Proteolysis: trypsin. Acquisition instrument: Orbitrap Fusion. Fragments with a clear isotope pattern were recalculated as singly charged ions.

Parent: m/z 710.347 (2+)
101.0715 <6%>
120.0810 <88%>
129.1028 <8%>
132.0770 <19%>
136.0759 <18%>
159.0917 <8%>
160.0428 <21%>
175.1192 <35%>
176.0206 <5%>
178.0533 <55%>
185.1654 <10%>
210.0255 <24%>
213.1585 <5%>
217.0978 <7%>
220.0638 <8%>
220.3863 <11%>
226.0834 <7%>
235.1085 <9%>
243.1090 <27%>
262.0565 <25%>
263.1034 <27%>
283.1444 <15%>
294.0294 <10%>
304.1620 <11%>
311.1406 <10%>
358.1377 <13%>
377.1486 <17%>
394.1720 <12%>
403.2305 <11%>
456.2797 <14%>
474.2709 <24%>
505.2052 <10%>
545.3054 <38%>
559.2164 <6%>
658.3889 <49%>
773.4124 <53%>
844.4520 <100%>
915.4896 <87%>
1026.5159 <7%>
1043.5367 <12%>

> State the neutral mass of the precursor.
1418.679 Da, calculated as (m/z − 1.00728) × 2.

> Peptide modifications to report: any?
No modifications to list.

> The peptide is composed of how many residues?
Residues: 13.

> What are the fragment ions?
ion	m/z
y(1) +R	175.1192
y(2) +E	304.1620
y(3) +V	403.2305
y(4) +A	474.2709
y(5) +A	545.3054
y(6) +L	658.3889
y(7) +D	773.4124
y(8) +A	844.4520
y(9) +A	915.4896
b(2) +FD	263.1034
b(3) +N	377.1486
b(4) +Q	505.2052
y(10)-17	1026.5159
b(5)-17	559.2164
a(2)	235.1085
int NQ	243.1090
int DNQ	358.1377
imm(Q)	101.0715
imm(F)	120.0810

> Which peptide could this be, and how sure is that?
- FDNQAADLAAVER, 99%

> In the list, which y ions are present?
y1, y2, y3, y4, y5, y6, y7, y8 and y9.

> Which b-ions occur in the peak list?
b2, b3 and b4.

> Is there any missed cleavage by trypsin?
No missed sites.

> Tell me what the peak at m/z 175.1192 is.
The peak at m/z 175.1192 is assigned to y(1), which represents the last residue (R), charge 1+.